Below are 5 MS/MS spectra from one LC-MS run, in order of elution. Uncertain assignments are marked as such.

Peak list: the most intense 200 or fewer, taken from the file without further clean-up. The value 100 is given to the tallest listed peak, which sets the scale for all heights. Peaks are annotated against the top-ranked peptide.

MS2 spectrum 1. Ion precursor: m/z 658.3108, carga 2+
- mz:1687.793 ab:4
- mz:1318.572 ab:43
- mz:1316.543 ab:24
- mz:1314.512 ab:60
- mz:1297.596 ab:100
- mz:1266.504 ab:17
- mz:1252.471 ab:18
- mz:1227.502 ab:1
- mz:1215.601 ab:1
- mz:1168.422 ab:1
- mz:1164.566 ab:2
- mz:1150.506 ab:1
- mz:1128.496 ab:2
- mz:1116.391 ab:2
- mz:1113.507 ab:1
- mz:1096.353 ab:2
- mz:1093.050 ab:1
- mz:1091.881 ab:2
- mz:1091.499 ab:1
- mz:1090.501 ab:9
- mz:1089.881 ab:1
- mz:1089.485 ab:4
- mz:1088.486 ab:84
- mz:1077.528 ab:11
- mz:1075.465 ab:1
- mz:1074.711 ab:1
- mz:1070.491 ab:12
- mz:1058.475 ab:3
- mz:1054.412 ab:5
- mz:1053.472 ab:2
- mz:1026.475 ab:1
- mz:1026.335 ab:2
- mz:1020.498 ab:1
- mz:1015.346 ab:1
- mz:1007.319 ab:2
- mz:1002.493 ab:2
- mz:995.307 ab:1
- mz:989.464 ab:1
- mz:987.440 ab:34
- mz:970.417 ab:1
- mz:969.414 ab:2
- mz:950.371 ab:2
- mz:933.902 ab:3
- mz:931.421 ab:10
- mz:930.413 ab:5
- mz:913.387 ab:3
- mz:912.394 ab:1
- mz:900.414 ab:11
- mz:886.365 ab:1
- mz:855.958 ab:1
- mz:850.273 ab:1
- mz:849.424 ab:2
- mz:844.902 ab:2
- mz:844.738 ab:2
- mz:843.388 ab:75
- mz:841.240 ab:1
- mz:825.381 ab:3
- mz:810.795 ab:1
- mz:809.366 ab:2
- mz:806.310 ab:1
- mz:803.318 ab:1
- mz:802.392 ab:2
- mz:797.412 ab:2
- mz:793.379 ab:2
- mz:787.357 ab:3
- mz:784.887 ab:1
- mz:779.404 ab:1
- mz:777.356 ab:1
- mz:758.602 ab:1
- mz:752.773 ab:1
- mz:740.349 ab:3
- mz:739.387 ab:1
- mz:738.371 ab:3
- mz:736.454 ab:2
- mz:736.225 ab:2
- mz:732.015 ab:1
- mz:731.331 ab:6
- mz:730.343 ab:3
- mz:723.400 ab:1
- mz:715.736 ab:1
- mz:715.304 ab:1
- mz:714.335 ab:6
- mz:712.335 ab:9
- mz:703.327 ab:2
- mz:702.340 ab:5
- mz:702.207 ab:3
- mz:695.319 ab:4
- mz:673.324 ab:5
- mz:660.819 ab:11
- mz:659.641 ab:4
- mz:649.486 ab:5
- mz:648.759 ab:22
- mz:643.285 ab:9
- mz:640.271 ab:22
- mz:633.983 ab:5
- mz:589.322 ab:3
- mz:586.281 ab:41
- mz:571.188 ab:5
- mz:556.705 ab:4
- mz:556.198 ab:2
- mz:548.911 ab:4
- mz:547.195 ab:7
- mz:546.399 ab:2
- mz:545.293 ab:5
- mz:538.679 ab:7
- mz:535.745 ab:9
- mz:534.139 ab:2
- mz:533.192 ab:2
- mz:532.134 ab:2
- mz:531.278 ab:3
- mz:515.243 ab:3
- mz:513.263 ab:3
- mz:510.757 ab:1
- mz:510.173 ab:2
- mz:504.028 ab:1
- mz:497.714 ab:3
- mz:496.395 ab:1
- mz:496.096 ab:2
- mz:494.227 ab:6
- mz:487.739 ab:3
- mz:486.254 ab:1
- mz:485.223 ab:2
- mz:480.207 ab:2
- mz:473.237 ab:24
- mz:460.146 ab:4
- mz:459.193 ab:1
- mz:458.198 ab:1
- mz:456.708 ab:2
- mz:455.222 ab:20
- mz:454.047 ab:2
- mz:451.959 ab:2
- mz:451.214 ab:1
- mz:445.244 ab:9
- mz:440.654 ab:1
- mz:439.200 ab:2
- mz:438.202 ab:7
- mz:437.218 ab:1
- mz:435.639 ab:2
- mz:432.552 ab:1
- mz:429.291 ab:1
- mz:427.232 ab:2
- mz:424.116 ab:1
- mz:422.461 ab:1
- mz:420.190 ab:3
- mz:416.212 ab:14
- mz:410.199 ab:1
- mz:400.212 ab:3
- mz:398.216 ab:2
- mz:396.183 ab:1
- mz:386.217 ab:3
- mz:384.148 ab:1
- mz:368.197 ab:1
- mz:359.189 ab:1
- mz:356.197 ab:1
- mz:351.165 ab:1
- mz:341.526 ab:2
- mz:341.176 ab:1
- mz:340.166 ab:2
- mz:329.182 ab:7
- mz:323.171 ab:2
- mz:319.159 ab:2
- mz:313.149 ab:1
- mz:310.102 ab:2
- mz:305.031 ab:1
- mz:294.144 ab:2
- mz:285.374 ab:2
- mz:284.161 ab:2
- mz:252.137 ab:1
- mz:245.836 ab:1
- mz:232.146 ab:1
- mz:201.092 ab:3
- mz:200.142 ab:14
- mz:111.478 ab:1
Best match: unknown

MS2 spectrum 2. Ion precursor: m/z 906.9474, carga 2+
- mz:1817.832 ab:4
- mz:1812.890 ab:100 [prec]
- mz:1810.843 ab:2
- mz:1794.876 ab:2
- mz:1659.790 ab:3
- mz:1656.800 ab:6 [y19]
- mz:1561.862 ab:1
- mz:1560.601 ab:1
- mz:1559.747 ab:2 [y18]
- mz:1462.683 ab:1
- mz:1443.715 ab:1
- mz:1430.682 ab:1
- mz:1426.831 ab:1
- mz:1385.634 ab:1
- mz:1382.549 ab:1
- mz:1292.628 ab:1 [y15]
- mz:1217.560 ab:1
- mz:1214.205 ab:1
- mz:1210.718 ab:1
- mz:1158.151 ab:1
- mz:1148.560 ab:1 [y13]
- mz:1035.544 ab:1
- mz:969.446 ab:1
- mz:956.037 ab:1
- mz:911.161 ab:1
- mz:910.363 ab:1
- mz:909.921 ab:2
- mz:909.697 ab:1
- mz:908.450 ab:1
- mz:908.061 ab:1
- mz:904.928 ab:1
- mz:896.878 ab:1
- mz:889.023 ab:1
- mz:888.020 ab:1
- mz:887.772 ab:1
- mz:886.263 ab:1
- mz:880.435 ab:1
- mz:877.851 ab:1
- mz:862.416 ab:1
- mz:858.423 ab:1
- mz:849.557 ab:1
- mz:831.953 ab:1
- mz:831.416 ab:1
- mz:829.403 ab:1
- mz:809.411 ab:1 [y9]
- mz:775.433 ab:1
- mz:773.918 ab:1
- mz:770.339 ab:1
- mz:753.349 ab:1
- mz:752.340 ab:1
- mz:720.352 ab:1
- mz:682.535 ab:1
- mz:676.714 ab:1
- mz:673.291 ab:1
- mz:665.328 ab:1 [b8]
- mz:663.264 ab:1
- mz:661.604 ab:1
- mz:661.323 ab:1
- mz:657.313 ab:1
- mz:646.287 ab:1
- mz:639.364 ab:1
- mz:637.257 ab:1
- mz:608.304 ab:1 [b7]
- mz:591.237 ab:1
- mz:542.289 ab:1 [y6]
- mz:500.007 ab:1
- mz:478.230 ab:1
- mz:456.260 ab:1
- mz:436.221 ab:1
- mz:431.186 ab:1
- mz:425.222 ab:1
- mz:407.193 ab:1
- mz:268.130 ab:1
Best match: VGPP[Oxidation]GPSGNAGPP[Oxidation]GPP[Oxidation]GPAGK
Confidence: 25%
Close rivals: none of these, 75%

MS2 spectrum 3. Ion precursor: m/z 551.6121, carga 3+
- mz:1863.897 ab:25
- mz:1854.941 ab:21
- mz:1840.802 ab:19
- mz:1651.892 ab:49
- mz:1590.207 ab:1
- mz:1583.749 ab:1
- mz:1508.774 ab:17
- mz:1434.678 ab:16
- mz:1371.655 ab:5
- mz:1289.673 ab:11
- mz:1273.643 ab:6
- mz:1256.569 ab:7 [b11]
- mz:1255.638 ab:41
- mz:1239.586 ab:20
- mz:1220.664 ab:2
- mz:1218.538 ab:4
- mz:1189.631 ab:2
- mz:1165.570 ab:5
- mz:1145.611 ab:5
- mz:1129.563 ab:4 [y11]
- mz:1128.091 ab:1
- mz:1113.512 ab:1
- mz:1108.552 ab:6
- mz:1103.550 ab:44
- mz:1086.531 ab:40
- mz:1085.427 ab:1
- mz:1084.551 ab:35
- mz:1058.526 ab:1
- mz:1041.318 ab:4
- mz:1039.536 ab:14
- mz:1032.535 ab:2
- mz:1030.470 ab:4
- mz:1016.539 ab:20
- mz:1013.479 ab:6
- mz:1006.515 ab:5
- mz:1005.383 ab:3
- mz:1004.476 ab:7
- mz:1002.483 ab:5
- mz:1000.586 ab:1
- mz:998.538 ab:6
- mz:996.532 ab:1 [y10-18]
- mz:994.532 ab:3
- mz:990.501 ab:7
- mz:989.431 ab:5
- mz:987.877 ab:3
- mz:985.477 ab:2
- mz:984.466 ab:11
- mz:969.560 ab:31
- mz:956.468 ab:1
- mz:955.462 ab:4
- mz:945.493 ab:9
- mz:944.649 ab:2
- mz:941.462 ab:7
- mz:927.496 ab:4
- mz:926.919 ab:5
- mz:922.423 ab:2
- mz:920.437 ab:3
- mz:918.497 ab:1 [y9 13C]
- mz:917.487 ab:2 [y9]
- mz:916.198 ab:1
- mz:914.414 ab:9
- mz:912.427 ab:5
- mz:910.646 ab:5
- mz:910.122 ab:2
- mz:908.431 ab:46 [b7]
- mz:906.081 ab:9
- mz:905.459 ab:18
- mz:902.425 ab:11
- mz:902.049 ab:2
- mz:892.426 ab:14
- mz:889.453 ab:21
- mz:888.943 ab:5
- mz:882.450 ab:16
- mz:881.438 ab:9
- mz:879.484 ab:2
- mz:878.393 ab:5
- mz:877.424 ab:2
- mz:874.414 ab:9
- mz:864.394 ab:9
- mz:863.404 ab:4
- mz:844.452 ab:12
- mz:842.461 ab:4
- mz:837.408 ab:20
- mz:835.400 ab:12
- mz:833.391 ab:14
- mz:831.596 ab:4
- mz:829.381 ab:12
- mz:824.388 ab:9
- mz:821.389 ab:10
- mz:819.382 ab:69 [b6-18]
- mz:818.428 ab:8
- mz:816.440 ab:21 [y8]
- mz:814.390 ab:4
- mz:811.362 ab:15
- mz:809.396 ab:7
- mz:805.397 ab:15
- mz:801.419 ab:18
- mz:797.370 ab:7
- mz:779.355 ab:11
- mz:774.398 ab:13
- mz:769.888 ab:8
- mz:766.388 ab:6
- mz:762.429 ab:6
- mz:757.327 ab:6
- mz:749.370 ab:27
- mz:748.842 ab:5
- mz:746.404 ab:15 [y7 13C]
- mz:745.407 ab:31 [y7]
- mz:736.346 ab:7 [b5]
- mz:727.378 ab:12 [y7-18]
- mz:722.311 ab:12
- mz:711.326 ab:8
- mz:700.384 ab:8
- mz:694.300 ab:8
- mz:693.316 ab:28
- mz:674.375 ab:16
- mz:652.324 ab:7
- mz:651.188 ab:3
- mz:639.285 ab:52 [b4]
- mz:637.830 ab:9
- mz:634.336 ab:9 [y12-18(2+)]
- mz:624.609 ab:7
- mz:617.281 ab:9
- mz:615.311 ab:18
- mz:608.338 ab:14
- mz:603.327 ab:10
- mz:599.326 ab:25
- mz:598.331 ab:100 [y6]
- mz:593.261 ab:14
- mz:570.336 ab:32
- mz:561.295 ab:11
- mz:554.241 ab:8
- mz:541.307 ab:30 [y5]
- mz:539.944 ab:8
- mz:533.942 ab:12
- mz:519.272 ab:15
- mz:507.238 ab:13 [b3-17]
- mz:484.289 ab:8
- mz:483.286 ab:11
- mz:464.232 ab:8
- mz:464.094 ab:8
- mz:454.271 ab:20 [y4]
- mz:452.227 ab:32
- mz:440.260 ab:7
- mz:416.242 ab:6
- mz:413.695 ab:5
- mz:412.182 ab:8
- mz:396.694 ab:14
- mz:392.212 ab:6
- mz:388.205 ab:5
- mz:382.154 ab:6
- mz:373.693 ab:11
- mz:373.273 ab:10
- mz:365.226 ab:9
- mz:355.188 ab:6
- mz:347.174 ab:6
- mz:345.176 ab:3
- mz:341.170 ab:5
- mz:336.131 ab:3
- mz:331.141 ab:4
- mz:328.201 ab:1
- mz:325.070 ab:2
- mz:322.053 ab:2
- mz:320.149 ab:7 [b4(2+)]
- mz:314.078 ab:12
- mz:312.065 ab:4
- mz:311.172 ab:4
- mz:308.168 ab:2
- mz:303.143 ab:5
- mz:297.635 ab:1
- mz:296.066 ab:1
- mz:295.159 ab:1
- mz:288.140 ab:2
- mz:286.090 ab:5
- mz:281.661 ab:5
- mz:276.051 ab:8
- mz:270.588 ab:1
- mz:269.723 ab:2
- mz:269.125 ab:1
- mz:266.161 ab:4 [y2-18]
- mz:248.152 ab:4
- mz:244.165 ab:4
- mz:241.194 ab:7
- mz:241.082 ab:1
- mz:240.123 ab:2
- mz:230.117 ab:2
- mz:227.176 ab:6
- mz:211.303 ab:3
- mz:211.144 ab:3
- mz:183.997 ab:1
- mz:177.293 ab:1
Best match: [Carbamidomethyl]-FYRDPTAFGSGIHK
Confidence: 60%
Close rivals: FYRD[Carbamidomethyl]PTAFGSGIHK, 5%; none of these, 35%
The fragments leave the site open.

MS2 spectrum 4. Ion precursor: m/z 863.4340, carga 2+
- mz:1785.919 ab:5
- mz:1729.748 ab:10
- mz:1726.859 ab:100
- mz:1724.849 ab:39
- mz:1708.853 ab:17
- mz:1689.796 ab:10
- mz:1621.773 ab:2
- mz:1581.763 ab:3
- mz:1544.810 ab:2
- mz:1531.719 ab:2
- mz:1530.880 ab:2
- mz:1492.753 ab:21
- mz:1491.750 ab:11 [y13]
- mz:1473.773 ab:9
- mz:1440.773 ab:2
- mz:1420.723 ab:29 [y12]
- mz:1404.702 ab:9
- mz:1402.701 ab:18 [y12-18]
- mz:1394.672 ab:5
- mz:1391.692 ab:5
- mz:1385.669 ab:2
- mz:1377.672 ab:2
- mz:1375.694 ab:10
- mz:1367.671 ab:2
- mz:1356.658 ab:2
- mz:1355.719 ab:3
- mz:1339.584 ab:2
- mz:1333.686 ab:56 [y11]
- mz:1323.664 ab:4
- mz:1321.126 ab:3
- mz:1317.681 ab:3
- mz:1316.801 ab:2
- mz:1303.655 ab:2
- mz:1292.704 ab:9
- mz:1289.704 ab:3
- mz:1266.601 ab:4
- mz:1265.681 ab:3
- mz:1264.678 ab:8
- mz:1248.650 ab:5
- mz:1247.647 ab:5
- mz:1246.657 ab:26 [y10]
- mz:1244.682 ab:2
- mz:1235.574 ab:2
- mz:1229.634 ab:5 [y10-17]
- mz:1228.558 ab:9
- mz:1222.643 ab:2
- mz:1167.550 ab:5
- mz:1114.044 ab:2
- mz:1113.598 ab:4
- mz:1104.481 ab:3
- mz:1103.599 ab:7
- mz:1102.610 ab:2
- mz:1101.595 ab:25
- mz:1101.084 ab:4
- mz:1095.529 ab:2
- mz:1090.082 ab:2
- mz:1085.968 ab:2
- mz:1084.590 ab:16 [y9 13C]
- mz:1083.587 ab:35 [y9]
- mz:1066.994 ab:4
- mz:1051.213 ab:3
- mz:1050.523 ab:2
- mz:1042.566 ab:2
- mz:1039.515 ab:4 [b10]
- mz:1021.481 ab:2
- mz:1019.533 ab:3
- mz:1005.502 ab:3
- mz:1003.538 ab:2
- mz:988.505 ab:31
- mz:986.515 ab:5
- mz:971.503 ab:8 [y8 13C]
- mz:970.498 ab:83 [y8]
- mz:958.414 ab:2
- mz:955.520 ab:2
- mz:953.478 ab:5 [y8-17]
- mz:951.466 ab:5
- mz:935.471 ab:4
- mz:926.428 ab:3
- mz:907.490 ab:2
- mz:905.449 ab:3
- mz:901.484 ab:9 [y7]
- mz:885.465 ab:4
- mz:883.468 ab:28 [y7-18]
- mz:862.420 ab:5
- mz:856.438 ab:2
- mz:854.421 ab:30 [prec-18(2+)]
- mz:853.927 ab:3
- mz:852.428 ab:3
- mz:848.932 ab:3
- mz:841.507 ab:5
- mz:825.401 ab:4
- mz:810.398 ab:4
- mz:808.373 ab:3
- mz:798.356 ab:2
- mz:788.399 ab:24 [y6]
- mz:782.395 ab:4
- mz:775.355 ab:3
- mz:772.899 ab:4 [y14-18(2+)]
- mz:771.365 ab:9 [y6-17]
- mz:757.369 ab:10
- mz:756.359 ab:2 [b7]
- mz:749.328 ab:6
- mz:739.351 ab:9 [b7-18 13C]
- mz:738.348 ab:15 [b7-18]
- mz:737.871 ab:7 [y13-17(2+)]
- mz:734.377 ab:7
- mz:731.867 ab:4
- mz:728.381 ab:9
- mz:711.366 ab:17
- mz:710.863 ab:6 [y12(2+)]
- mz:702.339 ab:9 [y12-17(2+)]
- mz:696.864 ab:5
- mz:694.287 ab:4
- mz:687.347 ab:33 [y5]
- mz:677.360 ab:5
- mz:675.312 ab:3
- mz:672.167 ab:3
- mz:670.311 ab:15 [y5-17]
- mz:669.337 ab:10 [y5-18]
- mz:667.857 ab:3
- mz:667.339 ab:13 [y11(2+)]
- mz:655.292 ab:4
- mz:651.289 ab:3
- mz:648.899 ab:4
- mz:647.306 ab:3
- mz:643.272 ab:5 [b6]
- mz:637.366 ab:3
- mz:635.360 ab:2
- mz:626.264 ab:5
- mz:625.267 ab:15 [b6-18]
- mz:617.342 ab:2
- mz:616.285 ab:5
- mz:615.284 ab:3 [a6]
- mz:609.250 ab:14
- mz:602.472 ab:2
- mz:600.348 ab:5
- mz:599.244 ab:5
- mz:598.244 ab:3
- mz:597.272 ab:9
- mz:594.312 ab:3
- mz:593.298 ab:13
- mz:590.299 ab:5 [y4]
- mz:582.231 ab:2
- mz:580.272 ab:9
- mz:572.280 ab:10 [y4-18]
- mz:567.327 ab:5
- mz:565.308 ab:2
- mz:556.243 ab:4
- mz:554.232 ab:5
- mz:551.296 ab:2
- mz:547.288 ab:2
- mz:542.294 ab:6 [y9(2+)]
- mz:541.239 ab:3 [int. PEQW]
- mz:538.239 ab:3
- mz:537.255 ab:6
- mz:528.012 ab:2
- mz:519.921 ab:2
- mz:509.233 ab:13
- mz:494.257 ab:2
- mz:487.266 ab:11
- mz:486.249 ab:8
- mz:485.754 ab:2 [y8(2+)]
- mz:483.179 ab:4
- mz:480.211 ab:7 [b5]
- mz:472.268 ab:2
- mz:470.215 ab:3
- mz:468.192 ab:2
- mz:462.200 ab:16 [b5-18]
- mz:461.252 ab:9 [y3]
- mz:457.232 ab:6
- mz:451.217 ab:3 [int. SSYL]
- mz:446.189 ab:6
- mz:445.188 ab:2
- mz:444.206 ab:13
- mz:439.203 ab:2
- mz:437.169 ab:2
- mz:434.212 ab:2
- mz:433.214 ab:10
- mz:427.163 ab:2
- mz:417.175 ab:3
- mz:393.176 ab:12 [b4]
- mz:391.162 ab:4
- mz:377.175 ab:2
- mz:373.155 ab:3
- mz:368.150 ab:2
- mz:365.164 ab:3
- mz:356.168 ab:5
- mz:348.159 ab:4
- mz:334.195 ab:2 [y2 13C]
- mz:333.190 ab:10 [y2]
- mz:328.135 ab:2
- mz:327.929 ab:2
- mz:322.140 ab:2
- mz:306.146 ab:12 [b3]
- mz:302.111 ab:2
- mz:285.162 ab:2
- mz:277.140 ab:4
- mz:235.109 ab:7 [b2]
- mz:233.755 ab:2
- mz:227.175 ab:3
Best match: YAASSYLS[Dehydrated]LTPEQWK
Confidence: 85%
Close rivals: none of these, 15%
Chemical formula: C81H116N18O24

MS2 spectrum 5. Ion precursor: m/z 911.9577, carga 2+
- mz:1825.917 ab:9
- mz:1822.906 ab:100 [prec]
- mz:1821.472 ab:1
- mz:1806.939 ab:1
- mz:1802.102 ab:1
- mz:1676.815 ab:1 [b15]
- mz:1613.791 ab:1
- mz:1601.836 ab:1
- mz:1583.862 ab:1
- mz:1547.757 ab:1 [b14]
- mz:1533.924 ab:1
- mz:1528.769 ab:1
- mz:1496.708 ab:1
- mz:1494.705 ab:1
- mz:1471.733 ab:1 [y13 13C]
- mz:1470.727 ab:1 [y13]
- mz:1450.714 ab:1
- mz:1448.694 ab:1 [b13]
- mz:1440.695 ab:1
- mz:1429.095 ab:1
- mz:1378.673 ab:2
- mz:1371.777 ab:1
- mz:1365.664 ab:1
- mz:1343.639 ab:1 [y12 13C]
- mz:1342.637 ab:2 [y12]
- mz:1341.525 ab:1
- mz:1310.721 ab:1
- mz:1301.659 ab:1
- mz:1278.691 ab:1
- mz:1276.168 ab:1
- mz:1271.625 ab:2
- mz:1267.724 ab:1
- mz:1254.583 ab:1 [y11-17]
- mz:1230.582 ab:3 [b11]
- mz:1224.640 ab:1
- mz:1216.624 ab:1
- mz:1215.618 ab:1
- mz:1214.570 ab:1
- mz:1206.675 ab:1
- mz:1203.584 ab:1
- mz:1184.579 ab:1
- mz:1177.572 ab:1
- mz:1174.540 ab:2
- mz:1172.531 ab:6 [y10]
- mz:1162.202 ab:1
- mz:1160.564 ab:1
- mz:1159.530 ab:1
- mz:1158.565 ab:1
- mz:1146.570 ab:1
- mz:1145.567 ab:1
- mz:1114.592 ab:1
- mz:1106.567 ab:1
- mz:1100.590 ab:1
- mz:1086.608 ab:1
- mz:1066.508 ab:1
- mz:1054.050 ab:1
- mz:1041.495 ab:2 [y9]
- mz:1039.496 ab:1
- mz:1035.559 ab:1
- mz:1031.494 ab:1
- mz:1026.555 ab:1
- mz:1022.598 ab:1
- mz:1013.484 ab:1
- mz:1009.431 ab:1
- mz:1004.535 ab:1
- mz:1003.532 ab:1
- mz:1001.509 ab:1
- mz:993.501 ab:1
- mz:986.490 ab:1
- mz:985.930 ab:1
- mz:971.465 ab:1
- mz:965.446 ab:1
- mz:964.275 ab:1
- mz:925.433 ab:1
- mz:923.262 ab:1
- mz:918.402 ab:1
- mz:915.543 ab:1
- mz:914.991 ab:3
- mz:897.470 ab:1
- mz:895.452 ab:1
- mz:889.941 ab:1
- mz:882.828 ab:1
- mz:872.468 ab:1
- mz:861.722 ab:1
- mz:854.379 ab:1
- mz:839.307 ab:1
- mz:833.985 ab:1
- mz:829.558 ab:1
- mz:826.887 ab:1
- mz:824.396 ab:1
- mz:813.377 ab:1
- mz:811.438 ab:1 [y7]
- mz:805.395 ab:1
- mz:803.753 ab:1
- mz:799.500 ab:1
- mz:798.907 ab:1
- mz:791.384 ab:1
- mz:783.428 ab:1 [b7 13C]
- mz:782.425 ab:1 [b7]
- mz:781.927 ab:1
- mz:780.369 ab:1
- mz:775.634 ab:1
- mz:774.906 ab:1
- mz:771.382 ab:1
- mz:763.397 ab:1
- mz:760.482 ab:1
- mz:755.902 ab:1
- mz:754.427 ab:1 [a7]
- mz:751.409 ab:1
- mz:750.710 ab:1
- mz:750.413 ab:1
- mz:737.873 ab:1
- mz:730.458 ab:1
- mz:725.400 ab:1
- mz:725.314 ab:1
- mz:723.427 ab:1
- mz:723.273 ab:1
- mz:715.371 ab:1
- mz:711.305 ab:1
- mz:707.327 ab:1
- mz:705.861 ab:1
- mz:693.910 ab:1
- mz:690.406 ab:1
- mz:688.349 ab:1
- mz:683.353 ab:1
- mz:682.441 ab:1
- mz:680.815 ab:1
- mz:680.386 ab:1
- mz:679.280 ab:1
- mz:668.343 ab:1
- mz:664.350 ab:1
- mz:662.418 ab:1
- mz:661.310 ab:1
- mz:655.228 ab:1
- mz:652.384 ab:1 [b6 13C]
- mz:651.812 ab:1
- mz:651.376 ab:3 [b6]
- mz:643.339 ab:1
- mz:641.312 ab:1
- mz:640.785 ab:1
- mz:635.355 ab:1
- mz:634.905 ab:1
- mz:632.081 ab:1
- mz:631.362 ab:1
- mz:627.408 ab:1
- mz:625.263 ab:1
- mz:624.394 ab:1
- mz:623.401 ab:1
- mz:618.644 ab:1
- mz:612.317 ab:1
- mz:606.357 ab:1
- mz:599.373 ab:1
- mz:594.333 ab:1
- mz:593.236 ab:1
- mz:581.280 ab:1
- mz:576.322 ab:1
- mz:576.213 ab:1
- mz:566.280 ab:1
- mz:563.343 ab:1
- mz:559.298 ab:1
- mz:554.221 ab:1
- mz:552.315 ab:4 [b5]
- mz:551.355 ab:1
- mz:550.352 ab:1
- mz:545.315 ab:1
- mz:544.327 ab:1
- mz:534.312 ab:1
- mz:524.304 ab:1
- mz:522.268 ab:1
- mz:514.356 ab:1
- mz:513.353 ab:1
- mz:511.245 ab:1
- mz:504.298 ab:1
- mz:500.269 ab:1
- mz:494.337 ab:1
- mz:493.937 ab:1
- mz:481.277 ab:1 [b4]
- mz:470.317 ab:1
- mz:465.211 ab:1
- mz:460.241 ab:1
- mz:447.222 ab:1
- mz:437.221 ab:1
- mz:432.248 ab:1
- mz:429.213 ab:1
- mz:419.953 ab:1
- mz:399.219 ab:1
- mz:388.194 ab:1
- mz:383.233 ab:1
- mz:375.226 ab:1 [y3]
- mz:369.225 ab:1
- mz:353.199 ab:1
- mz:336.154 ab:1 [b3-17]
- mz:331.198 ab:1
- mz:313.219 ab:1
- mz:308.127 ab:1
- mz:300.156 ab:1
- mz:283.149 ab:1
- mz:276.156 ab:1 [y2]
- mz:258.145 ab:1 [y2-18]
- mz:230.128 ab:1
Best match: [Glu->pyro-Glu]-EQLKAVMDDFAAFVEK
Confidence: 35%
Close rivals: none of these, 65%

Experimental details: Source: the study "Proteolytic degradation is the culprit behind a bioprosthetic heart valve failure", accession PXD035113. Sample species: Homo sapiens. Enzymatic digestion was performed using trypsin. The instrument used was maXis.